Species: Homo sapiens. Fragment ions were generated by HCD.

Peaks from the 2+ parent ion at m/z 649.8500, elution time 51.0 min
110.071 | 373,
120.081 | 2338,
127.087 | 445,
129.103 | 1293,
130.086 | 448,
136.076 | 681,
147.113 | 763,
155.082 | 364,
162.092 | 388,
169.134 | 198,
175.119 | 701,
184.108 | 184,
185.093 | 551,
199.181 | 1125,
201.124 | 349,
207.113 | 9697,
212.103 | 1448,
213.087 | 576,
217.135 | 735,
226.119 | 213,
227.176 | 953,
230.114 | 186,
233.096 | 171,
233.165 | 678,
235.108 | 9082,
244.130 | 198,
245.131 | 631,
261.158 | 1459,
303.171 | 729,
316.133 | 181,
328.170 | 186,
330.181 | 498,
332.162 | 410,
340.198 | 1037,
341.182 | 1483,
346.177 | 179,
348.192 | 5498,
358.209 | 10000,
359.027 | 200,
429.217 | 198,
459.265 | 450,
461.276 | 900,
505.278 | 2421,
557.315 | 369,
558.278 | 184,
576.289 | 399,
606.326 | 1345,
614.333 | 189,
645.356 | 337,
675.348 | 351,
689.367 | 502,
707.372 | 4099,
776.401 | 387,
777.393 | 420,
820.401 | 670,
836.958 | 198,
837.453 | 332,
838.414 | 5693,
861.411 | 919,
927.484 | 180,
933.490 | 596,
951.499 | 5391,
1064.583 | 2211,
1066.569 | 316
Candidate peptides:
1. SFILMTTFPNK (prob. 90%)
Molecular formula: C61H95N13O16S
Monoisotopic mass: 1297.6740 Da
Precursor mass error: +8.8 ppm
Intensity explained: 87%
Protein match: NSFL1 cofactor p47 (NSFL1C, Q9UNZ2)
Location: 336-346
Organism: Homo sapiens
Measured neutral mass: 1297.685 Da
Order taken from the database: S1-F2
Ion assignments:
- 120.081: immonium F
- 129.103: y1-H2O
- 130.086: y1-NH3
- 147.113: y1
- 184.108: int PN-CO
- 199.181: int IL-CO
- 207.113: a2
- 212.103: int PN
- 217.135: int LM-CO
- 227.176: int IL
- 233.096: int MT
- 235.108: b2
- 244.130: y2-NH3
- 245.131: int LM
- 261.158: y2
- 328.170: int LMT-H2O
- 330.181: b3-H2O
- 340.198: y3-H2O
- 341.182: y3-NH3
- 346.177: int LMT
- 348.192: b3
- 358.209: y3
- 459.265: int ILMT
- 461.276: b4
- 505.278: y4
- 606.326: y5
- 675.348: b6-H2O
- 689.367: y6-H2O
- 707.372: y6
- 776.401: b7-H2O
- 820.401: y7-H2O
- 838.414: y7
- 933.490: y8-H2O
- 951.499: y8
- 1064.583: y9